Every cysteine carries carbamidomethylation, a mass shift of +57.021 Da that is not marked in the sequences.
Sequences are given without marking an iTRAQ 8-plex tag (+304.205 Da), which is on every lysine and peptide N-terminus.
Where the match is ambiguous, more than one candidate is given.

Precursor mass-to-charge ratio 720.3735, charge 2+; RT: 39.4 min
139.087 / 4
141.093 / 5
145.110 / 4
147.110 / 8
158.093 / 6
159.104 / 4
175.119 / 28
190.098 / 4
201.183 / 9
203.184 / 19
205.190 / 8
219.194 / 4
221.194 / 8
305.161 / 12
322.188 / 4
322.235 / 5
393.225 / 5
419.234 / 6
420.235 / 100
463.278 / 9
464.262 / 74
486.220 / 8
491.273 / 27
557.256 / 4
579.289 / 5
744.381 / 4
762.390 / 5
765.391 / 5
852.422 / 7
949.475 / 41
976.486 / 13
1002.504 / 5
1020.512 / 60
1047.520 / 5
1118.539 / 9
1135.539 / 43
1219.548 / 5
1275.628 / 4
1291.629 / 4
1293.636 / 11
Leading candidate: DAPSSVDAAFR - near certain, 99%
Modifications: only the fixed ones
Formula: C55[13C]7H98N17[15N]O21
From protein: Hemopexin (HPX, A0A8D2AD74)
Residues: 94-104
Species: Sus scrofa
Neutral mass: 1438.732 Da
Stretches of unproven order: none
Labelled peaks:
- 158.093: y1-NH3
- 175.119: y1
- 305.161: y2-NH3
- 322.188: y2
- 393.225: y3
- 420.235: b1
- 463.278: a2
- 464.262: y4
- 486.220: PSSVD internal
- 491.273: b2
- 557.256: PSSVDA internal
- 579.289: y5
- 744.381: b5-H2O
- 762.390: b5
- 765.391: y7
- 852.422: y8
- 949.475: y9
- 976.486: b7
- 1002.504: y10-H2O
- 1020.512: y10
- 1047.520: b8

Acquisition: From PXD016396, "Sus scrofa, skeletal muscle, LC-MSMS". The sample material stems from Sus scrofa domesticus. Peptides were generated by digestion with trypsin. Instrument used: Orbitrap Fusion. Fragmentation used: HCD.